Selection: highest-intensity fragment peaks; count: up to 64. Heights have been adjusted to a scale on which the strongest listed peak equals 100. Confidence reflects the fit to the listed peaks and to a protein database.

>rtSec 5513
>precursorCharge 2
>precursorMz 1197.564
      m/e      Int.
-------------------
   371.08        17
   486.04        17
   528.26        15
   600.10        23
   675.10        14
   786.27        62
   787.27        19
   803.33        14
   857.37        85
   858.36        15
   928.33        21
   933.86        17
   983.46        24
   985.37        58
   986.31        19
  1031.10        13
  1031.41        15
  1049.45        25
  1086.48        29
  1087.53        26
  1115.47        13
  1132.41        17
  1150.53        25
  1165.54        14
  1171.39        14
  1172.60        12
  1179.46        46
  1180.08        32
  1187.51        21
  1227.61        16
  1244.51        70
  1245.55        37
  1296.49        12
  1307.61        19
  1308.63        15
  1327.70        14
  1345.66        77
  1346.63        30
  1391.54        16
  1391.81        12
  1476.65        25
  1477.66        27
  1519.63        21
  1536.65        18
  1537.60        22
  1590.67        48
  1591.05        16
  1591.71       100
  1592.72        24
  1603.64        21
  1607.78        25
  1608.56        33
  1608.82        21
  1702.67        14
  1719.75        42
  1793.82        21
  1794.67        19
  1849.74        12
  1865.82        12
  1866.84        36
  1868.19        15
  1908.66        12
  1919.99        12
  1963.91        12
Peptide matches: {"ADIEVFQNMTGTTGAAWNDPVR via the M+1 peak": "90%"}
Modified residues: none
Elemental formula: C103H157N29O35S
Backbone bonds with an ion: 13 of 21
Assignments: y3 = 371.08, b5 = 528.26, y6 or b7-NH3 = 786.27, b7 = 803.33, y7 = 857.37, y7 13C = 858.36, y8 = 928.33, y17++ = 933.86, y9 = 985.37, y9 13C = 986.31, b9-NH3 = 1031.41, y10 = 1086.48, b10-NH3 = 1132.41, y11 = 1187.51, y12-NH3 = 1227.61, y12 = 1244.51, y12 13C = 1245.55, b12 = 1307.61, b12 13C = 1308.63, y13 = 1345.66, y13 13C = 1346.63, b13-NH3 = 1391.54, y14 = 1476.65, y14 13C = 1477.66, b15-NH3 = 1519.63, b15 = 1536.65, y15 = 1590.67, b16 = 1607.78, b17 = 1793.82, b17 13C = 1794.67, y17 = 1865.82

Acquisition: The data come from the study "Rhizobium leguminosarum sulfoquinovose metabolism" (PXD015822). Sample origin: Rhizobium cf. leguminosarum. Conditions of this sample: material: whole cell lysate; treatment: sulfoquinovose. Cleaved with trypsin. Instrument and fragmentation method: LTQ Orbitrap Elite, CID. Fragments were measured at unit resolution, so match them within 0.5 m/z.